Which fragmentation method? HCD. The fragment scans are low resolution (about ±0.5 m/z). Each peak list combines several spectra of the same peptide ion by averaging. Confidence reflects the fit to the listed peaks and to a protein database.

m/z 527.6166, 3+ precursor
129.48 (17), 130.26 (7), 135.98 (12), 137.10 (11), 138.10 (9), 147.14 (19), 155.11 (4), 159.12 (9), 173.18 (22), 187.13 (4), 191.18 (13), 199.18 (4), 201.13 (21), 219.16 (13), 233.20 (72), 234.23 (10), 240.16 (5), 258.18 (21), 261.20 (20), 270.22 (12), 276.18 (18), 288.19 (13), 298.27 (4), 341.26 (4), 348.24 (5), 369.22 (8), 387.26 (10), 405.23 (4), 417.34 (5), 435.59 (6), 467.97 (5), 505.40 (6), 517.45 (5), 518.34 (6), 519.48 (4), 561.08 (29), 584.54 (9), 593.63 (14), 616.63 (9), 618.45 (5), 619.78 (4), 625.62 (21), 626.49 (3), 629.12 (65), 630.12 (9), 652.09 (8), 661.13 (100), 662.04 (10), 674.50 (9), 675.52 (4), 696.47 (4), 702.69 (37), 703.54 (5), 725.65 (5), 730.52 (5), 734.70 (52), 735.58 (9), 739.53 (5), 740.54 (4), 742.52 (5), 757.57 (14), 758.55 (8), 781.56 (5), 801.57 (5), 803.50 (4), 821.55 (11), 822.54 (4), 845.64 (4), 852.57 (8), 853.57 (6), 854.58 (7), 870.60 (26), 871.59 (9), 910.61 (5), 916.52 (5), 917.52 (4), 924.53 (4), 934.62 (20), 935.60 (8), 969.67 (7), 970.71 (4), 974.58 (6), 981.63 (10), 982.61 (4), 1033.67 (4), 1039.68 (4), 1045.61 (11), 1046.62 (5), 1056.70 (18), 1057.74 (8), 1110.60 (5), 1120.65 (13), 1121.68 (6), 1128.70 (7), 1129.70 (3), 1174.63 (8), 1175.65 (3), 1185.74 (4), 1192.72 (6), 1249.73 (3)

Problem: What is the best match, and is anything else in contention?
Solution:
  IFAESVLM(+15.99)RLEEK, 99%

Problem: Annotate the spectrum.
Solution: [(661.13, "y11++"), (233.20, "a2+"), (734.70, "y12++"), (561.08, "y9++"), (258.18, "y2-H2O+"), (625.62, "y10++"), (934.62, "y7+"), (261.20, "b2+"), (147.14, "y1+"), (276.18, "y2+"), (1120.65, "y9+"), (1045.61, "b9-H2O+"), (821.55, "y6+"), (387.26, "y3-H2O+"), (674.50, "y5+"), (935.60, "y7+ M+1"), (1121.68, "y9+ M+1"), (518.34, "y4+"), (916.52, "y7-H2O+"), (467.97, "y7++"), (517.45, "y8++"), (1033.67, "y8+"), (822.54, "y6+ M+1"), (675.52, "y5+ M+1"), (405.23, "y3+"), (1249.73, "y10+")]

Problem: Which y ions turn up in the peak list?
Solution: y1, y2, y3, y4, y5, y6, y7, y8, y9, y10, y11 and y12.

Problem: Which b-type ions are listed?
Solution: b2.

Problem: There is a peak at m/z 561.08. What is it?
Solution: That peak, m/z 561.08, is y9++: the last 9 residues (SVLMRLEEK), charge 2+.